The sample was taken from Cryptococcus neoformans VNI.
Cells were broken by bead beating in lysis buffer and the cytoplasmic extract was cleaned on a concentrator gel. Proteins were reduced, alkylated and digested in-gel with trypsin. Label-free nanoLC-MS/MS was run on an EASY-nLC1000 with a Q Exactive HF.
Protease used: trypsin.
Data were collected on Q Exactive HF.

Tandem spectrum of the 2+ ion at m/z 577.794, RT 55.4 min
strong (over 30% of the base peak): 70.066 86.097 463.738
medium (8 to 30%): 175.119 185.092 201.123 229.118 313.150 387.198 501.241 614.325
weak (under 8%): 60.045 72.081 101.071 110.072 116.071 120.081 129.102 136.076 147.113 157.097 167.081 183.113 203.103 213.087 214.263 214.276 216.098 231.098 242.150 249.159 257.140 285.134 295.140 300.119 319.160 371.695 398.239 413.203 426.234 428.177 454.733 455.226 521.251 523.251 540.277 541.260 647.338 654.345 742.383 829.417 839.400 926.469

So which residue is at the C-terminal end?
Arginine (R)

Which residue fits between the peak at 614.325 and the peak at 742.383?
Difference 128.058, in line with glutamine (Q) (residue mass 128.059).

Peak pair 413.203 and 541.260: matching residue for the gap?
Taking the difference yields 128.057, in agreement with glutamine (Q), residue mass 128.059.

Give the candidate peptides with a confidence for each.
* IDPSQLNPDR (prob. 99%)

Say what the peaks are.
60.05 = immonium S, 70.07 = immonium P, 86.10 = immonium L/I, 101.07 = immonium Q, 157.10 = int(PS-CO), 167.08 = int(PS-H2O), 175.12 = y1, 185.09 = int(PS), 201.12 = a2, 213.09 = int(DP), 216.10 = int(SQ), 229.12 = b2, 242.15 = int(QL), 295.14 = int(PSQ-H2O), 300.12 = int(DPS), 313.15 = int(PSQ), 371.70 = y6²⁺, 387.20 = y3, 413.20 = b4, 426.23 = int(PSQL), 428.18 = int(DPSQ), 454.73 = y8-H2O²⁺, 455.23 = y8-NH3²⁺, 463.74 = y8²⁺, 501.24 = y4, 521.25 = y9²⁺, 523.25 = b5-H2O, 540.28 = int(PSQLN), 541.26 = b5, 614.33 = y5, 654.35 = b6, 742.38 = y6, 829.42 = y7, 926.47 = y8

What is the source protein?
Fatty acid synthase subunit beta, fungi type (CNAG_02099, J9VVH4), residues 2025 to 2034.

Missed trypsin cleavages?
There are none.